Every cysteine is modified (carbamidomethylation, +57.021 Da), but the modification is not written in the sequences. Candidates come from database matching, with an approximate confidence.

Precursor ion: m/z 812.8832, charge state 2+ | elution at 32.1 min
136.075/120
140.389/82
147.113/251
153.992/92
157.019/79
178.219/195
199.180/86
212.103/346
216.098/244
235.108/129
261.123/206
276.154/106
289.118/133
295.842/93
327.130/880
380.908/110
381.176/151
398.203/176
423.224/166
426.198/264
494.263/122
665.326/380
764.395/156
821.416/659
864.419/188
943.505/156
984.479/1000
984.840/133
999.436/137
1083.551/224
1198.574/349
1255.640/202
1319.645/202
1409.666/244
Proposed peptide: TNPNDVYGVGNAFEK, firm
Mods: none
Formula: C71H105N19O25
Error: -0.6 ppm
Matched intensity: 68%
Bonds covered: 11 of 14
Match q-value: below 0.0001
Protein: TPR repeat-containing protein (Fjoh_0846, A5FLP6)
Position in protein: 116-130
Observed mass: 1623.752 Da
Order taken from the database: T1-N2, P3-N4, G10-N11
Fragment matches:
mz,ion
136.075,immonium Y
147.113,y1
212.103,int(NP)
216.098,b2
276.154,y2
327.130,int(PND)
423.224,y3
426.198,int(PNDV)
494.263,y4
665.326,y6
764.395,y7
821.416,y8
984.479,y9
1083.551,y10
1198.574,y11
1409.666,y13

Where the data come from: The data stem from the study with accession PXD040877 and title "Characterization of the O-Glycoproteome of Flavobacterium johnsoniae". Sample: Flavobacterium johnsoniae UW101. Sample details: strain: UW101; extract: SDS-PAGE gel bands, trypsin digest. Digested with trypsin. Note that the instrument was Orbitrap Fusion Lumos.